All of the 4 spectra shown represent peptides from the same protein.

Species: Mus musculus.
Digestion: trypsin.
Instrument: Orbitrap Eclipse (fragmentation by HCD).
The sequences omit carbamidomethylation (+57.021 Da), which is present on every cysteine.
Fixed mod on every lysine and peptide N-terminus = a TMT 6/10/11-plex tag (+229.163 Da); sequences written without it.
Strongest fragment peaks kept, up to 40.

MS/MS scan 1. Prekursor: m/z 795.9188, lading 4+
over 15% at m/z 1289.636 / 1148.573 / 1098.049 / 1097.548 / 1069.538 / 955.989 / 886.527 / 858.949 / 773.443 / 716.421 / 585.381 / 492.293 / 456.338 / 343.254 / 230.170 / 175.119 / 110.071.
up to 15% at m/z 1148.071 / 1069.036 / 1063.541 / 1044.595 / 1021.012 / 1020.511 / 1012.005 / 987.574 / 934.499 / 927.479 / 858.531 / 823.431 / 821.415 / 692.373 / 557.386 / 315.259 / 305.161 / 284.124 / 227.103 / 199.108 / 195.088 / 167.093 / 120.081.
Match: ILEMGITGPEGHALSRPEELEAEAVFR (confident)
Peak annotations: immonium H at 110.071, immonium F at 120.081, int. GH-CO at 167.093, y(1) at 175.119, int. GH at 195.088, int. PE-CO at 199.108, int. PE at 227.103, intact tag at 230.170, int. GPE at 284.124, y(2)-NH3 at 305.161, a(1) at 315.259, b(1) at 343.254, b(2) at 456.338, y(4) at 492.293, a(3) at 557.386, b(3) at 585.381, y(6) at 692.373, b(4) at 716.421, b(5) at 773.443, y(7) at 821.415, y(14) 2+ at 823.431, a(6) at 858.531, y(15) 2+ at 858.949, b(6) at 886.527, y(16) 2+ at 927.479, y(8) at 934.499, y(17) 2+ at 955.989, b(7) at 987.574, y(18)-NH3 2+ at 1012.005, y(18) 2+ at 1020.511, y(18) 2+ isotope at 1021.012, b(8) at 1044.595, y(9) at 1063.541, y(19) 2+ at 1069.036, y(19) 2+ isotope at 1069.538, y(20) 2+ at 1097.548, y(20) 2+ isotope at 1098.049, y(21) 2+ at 1148.071, y(21) 2+ isotope at 1148.573, y(11) at 1289.636

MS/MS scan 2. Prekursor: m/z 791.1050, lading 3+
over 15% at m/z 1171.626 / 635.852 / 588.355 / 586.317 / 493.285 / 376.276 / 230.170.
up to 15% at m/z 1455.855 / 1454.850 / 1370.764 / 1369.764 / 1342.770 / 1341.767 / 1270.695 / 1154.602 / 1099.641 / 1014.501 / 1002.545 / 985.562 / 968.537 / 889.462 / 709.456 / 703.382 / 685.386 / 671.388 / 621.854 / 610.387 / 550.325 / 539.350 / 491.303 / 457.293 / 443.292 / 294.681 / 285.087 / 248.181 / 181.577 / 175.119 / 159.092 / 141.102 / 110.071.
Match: GRIAVGSDADVVIWDPDK (confident)
Peak annotations: immonium W at 159.092, intact tag at 230.170, y(3) 2+ at 294.681, y(1) at 376.276, b(2) at 443.292, y(2) at 491.303, b(8) 2+ at 493.285, b(3)-NH3 at 539.350, b(10) 2+ at 586.317, y(3) at 588.355, b(4)-NH3 at 610.387, b(11) 2+ at 635.852, b(12) 2+ at 685.386, y(4) at 703.382, b(5)-NH3 at 709.456, y(5) at 889.462, b(8)-NH3 at 968.537, b(8) at 985.562, y(6) at 1002.545, b(10)-NH3 at 1154.602, b(10) at 1171.626, b(11) at 1270.695, a(12) at 1341.767, a(12) isotope at 1342.770, b(12) at 1369.764, b(12) isotope at 1370.764

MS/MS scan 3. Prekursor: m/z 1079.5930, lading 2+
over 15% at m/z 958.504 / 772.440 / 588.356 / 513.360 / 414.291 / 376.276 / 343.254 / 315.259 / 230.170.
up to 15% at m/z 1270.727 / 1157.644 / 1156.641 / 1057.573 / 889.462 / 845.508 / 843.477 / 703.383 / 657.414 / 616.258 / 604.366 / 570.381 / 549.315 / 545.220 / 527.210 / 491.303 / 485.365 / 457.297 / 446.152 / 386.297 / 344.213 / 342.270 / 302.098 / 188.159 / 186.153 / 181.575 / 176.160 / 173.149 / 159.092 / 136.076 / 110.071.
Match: IAVGSDADVVIWDPDK (confident)
Peak annotations: immonium W at 159.092, intact tag at 230.170, int. DAD at 302.098, a(1) at 315.259, b(1) at 343.254, y(1) at 376.276, a(2) at 386.297, b(2) at 414.291, a(3) at 485.365, y(2) at 491.303, b(3) at 513.360, b(4) at 570.381, y(3) at 588.356, b(5) at 657.414, y(4) at 703.383, b(6) at 772.440, b(7) at 843.477, y(5) at 889.462, b(8) at 958.504, b(9) at 1057.573, b(10) at 1156.641, b(10) isotope at 1157.644

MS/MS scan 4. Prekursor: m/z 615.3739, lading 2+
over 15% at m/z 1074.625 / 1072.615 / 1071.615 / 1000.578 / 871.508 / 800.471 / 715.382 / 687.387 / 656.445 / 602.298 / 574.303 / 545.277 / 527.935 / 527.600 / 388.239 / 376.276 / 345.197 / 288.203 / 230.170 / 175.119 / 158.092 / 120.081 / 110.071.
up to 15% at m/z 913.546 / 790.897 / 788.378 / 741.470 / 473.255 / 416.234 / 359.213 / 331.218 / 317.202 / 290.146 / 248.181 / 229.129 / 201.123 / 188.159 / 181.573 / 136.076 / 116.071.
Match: SAADIIALAR (confident)
Peak annotations: y(1)-NH3 at 158.092, y(1) at 175.119, y(2)-NH3 at 229.129, intact tag at 230.170, b(1) at 317.202, b(2) at 388.239, b(4) at 574.303, y(6) at 656.445, b(5) at 687.387, b(6) at 800.471, b(7) at 871.508, y(9) at 913.546

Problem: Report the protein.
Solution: Dihydropyrimidinase-related protein 1 (Crmp1, P97427).

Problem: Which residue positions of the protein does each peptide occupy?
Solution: ILEMGITGPEGHALSRPEELEAEAVFR (212-238), SAADIIALAR (259-268), GRIAVGSDADVVIWDPDK (399-416), IAVGSDADVVIWDPDK (401-416).

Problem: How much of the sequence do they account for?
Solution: 55 of 572 residues, which is 10%.